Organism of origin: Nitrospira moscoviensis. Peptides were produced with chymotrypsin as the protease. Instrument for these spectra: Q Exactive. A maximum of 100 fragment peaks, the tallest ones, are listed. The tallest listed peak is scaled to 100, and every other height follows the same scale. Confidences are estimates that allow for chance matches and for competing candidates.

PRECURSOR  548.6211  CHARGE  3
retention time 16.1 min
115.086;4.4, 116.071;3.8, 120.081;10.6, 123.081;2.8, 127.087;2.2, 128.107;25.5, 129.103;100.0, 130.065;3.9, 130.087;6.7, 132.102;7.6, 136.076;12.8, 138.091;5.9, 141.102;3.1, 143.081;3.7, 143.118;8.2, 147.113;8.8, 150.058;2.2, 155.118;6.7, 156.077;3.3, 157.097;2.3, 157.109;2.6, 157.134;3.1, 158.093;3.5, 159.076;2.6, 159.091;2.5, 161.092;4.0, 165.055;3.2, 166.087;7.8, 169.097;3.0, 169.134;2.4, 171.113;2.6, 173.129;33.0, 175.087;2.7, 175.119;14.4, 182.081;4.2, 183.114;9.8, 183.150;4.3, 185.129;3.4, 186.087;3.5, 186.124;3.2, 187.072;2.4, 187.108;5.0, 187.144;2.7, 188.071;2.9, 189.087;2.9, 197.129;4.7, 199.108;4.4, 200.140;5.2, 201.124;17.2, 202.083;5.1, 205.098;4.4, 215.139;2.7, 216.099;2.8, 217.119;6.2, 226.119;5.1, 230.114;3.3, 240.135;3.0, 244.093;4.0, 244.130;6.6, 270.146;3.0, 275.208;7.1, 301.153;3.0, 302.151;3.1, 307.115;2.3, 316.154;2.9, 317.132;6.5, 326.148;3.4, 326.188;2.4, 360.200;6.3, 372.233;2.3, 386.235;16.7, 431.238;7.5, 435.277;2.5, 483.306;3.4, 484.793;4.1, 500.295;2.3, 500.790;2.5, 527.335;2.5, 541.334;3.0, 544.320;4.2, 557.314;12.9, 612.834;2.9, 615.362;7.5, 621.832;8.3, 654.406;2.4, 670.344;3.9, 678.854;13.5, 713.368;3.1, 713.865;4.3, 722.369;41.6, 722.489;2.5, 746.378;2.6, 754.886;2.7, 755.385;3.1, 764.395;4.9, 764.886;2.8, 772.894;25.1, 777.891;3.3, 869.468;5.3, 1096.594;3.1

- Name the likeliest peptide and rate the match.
  1. VTSNENLDRALAGQR - secure

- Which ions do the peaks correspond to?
  175.119 (y1) | 360.200 (y3) | 431.238 (y4) | 544.320 (y5) | 615.362 (y6) | 386.235 (y7++) | 500.295 (y9++) | 557.314 (y10++) | 621.832 (y11++) | 678.854 (y12++) | 722.369 (y13++) | 772.894 (y14++) | 201.124 (b2) | 157.109 (y1-H2O) | 158.093 (y1-NH3) | 869.468 (y8-NH3) | 1096.594 (y10-NH3) | 670.344 (y12-NH3++) | 713.368 (y13-H2O++) | 183.114 (b2-H2O) | 270.146 (b3-H2O) | 173.129 (a2) | 713.865 (y13-H2O++ iso1)